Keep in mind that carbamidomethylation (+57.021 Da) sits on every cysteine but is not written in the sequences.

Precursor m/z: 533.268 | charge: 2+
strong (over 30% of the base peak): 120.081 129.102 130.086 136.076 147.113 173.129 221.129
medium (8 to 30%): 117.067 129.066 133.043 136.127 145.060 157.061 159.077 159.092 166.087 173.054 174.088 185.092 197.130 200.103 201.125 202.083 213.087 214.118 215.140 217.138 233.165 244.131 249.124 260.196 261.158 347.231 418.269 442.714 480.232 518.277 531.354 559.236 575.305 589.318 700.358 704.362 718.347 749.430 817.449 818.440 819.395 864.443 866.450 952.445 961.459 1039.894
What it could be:
#1 NSDSMIASLK 99%
Modifications: none
Chemical formula: C43H76N12O17S
Calculated monoisotopic mass: 1064.5172 Da
Bonds covered: 7 of 9
Precursor neutral mass: 1064.521 Da
Residues the ladder does not order: N1-S2, S4-M5
Fragment ions: y1 147.113, y2 260.196, y3 347.231, y4 418.269, y5 531.354, y7 749.430, y8 864.443, b2 202.083, y1-H2O 129.102, y1-NH3 130.086, a2 174.088

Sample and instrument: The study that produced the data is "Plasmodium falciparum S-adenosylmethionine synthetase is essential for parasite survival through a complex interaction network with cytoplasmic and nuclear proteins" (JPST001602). The study characterises S-adenosylmethionine synthetase (PfSAMS) of Plasmodium falciparum with a conditional knockdown and proximity-dependent biotin identification (BioID). Parasite lines expressing PfSAMS fused to GFP-BirA were biotin-labelled, and biotinylated proteins from schizonts or gametocytes were enriched on streptavidin and compared with controls to define the PfSAMS interaction network. Proteins were digested with trypsin. How were the ions fragmented? By HCD.